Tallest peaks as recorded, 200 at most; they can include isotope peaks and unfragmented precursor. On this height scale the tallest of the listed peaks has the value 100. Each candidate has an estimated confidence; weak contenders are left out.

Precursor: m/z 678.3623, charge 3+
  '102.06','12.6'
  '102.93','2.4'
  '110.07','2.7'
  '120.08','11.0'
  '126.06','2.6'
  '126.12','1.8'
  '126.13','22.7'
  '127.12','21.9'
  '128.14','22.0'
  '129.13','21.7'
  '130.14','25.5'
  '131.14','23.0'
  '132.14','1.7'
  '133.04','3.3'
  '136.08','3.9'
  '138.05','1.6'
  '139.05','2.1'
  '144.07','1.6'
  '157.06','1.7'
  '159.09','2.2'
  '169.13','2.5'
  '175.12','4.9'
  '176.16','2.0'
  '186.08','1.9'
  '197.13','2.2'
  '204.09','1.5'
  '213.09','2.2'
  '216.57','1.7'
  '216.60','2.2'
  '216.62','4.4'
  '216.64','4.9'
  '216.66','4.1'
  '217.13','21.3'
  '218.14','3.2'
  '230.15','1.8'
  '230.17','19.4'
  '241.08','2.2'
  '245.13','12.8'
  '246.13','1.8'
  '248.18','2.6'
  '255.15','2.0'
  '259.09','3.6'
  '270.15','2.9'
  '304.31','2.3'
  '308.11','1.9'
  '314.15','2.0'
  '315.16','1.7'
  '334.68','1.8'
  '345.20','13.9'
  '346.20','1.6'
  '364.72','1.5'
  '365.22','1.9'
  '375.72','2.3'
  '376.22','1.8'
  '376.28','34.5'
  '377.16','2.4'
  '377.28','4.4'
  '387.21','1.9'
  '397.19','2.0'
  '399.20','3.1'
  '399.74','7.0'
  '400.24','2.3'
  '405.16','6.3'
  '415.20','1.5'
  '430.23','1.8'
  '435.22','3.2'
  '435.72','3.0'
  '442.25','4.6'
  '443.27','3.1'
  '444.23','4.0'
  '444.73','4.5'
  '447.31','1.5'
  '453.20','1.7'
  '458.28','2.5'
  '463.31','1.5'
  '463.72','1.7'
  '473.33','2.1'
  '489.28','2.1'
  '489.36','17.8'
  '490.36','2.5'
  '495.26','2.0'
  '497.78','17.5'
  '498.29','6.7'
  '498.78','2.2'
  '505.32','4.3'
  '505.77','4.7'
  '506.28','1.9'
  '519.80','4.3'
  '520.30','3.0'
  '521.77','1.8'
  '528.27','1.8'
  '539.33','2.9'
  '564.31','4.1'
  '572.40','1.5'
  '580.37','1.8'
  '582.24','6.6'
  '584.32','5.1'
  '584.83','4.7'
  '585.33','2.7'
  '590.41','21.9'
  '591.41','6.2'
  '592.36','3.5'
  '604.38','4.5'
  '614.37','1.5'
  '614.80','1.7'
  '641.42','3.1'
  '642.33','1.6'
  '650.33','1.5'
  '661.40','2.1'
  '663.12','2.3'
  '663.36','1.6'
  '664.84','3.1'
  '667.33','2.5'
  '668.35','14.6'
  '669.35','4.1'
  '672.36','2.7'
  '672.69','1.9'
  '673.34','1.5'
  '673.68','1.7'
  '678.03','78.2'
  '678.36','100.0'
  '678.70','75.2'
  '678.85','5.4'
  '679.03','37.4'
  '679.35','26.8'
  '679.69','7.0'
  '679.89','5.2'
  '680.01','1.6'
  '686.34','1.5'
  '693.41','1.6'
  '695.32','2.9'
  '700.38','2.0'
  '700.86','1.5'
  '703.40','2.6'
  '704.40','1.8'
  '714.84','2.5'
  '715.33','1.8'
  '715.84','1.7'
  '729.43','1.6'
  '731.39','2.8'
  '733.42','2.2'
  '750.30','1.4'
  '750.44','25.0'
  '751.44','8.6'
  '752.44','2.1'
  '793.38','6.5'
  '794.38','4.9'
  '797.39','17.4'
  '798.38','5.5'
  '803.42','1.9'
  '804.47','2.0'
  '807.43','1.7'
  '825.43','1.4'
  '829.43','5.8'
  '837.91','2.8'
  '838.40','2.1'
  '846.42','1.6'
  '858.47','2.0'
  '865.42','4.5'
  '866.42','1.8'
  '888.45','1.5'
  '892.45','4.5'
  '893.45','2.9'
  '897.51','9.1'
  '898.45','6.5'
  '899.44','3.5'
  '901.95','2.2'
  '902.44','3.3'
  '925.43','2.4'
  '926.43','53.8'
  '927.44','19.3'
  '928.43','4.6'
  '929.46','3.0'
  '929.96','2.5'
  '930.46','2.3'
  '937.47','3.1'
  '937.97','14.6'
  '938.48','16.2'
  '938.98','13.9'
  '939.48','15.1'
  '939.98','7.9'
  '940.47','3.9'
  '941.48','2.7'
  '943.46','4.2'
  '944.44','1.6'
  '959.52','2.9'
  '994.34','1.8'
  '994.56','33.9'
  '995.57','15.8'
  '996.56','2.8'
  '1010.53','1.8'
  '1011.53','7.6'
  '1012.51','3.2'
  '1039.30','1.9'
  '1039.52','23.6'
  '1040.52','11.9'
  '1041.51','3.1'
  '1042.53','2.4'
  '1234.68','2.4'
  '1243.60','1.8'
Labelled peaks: imm E at 102.06, imm F at 120.08, reporter ion at 126.12, reporter ion at 126.13, reporter ion at 127.12, reporter ion at 128.14, reporter ion at 129.13, reporter ion at 130.14, reporter ion at 131.14, reporter ion 13C at 132.14, imm C(cam) at 133.04, internal PF-CO at 217.13, internal PF-CO 13C at 218.14, tag ion at 230.17, internal EE-H2O at 241.08, internal PF at 245.13, internal PF 13C at 246.13, internal EE at 259.09, internal FC(cam) at 308.11, b1 at 345.20, b1 13C at 346.20, y4++ at 375.72, y1 at 376.28, y1 13C at 377.28, internal PFC(cam) at 405.16, b2 at 442.25, internal PPEE at 453.20, y2 at 489.36, y2 13C at 490.36, y6++ at 497.78, y6++ 13C at 498.29, y3-H2O at 572.40, internal PPEEE at 582.24, y3 at 590.41, y3 13C at 591.41, b4-H2O at 650.33, b4 at 668.35, b4 13C at 669.35, parent-H2O+++ at 672.36, parent+++ at 678.36, parent+++ 13C at 678.70, parent+++ 13C2 at 679.03, y4-NH3 at 733.42, y4 at 750.44, y4 13C at 751.44, b5 at 797.39, y5 at 897.51, b6 at 926.43, b6 13C at 927.44, y6 at 994.56, y6 13C at 995.57, a7 at 1011.53, b7 at 1039.52, b7 13C at 1040.52
Top candidate: (tmt)-DPPEEEIPFC(cam)TLK(tmt)
Confidence: confident, 99%
Alternatives: none found
Precursor error: +2.8 ppm | Explained intensity: 61% | Bond coverage: 11 of 12 | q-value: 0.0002 | From protein: Ubiquitin-like modifier activating enzyme 6 (Uba6, A0ABK0LTY5) | Position in protein: 880-892 | Taxon: Rattus norvegicus | Neutral mass: 2032.065 Da | Residues whose order the peaks leave open: P3-E4

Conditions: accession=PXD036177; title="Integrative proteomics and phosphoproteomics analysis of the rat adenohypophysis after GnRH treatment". Species sampled: Rattus norvegicus. Sample conditions: material: adenohypophysis; multiplexed conditions: negative control and GnRH (gonadorelin) treated. For digestion, trypsin was used. Measured on Q Exactive HF (HCD).